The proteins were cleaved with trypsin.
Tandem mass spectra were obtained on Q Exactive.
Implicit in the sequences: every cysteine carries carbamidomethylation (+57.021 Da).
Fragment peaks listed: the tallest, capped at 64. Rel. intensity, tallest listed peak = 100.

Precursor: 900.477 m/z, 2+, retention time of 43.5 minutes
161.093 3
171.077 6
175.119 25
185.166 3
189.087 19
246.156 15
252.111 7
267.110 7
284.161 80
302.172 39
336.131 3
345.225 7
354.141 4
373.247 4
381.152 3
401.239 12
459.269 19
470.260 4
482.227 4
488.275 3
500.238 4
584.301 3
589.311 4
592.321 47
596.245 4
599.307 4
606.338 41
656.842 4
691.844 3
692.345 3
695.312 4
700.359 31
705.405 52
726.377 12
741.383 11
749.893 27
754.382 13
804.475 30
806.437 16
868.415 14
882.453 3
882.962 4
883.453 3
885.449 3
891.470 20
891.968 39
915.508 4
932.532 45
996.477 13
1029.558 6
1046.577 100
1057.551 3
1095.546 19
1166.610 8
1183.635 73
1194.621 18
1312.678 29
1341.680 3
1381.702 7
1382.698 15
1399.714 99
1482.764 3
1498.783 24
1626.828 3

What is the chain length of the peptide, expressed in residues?
Length: 16 residues.

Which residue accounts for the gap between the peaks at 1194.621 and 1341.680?
Measured gap 147.059 versus residue mass 147.068: a match to phenylalanine (F).

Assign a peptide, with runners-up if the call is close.
STIVSEHNQVVFNVAR
Chance of being right: 0.99

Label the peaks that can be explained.
175.12 y1, 246.16 y2, 345.23 y3, 459.27 y4, 606.34 y5, 705.41 y6, 804.48 y7, 932.53 y8, 1046.58 y9, 1183.64 y10, 592.32 y10^2+, 1312.68 y11, 656.84 y11^2+, 1399.71 y12, 700.36 y12^2+, 1498.78 y13, 749.89 y13^2+, 806.44 y14^2+, 189.09 b2, 302.17 b3, 401.24 b4, 488.28 b5, 754.38 b7, 868.42 b8, 996.48 b9, 1095.55 b10, 1194.62 b11, 1341.68 b12, 589.31 y5-17, 915.51 y8-17, 1029.56 y9-17, 1166.61 y10-17, 1381.70 y12-18, 691.84 y12-17^2+, 741.38 y13-17^2+, 171.08 b2-18, 284.16 b3-18, 470.26 b5-18, 599.31 b6-18, 161.09 a2, 373.25 a4, 726.38 a7, 891.47 p-18^2+, 891.97 p-17^2+, 252.11 internal HN, 267.11 internal EH, 336.13 internal SEH-18, 354.14 internal SEH, 381.15 internal EHN, 692.35 y12-17^2+ M+1

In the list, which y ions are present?
y1, y2, y3, y4, y5, y6, y7, y8, y9, y10, y11, y12, y13 and y14.